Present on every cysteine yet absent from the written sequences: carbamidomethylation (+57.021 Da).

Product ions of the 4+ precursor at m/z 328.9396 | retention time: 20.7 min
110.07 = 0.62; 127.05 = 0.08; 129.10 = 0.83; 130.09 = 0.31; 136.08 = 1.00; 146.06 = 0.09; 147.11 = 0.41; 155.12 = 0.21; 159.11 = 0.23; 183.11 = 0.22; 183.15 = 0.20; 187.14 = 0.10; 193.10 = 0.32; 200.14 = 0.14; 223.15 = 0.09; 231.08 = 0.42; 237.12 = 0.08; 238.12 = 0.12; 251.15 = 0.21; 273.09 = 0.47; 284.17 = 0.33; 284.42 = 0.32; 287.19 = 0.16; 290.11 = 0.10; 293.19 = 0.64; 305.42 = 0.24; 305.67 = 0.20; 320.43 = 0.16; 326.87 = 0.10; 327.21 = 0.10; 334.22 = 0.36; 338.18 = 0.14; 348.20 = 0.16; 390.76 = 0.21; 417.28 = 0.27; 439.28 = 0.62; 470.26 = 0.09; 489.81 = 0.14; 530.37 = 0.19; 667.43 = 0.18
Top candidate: NGYTPLHIAAKK (prob. 99%)
Mods: none
Molecular formula: C60H97N17O16
Precursor error: -0.5 ppm
Intensity explained: 60%
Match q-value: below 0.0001
Residues the ladder does not order: N1-Y3, A9-K11
Assigned peaks:
110.07 = 0.62 = imm H; 127.05 = 0.08 = unknown; 129.10 = 0.83 = y1-H2O; 130.09 = 0.31 = y1-NH3; 136.08 = 1.00 = imm Y; 146.06 = 0.09 = unknown; 147.11 = 0.41 = y1; 155.12 = 0.21 = unknown; 159.11 = 0.23 = unknown; 183.11 = 0.22 = unknown; 183.15 = 0.20 = unknown; 187.14 = 0.10 = unknown; 193.10 = 0.32 = unknown; 200.14 = 0.14 = int(AK); 223.15 = 0.09 = int(LH-CO); 231.08 = 0.42 = unknown; 237.12 = 0.08 = unknown; 238.12 = 0.12 = unknown; 251.15 = 0.21 = int(LH); 273.09 = 0.47 = unknown; 284.17 = 0.33 = unknown; 284.42 = 0.32 = unknown; 287.19 = 0.16 = unknown; 290.11 = 0.10 = unknown; 293.19 = 0.64 = y8+++; 305.42 = 0.24 = unknown; 305.67 = 0.20 = unknown; 320.43 = 0.16 = unknown; 326.87 = 0.10 = y9+++; 327.21 = 0.10 = y9+++ M+1; 334.22 = 0.36 = y6++; 338.18 = 0.14 = unknown; 348.20 = 0.16 = int(PLH); 390.76 = 0.21 = y7++; 417.28 = 0.27 = y4; 439.28 = 0.62 = y8++; 470.26 = 0.09 = unknown; 489.81 = 0.14 = y9++; 530.37 = 0.19 = y5; 667.43 = 0.18 = y6

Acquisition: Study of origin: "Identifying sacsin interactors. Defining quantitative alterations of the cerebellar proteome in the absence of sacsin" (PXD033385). The study's record names Homo sapiens and Mus musculus. Conditions of this sample: strain: C57BL/6; material: cerebellum; genotype: Sacs knockout; extract: whole tissue lysate (8 M urea); method: Orbitrap Exploris 480. Proteins were proteolysed with trypsin. Fragmentation mode: HCD.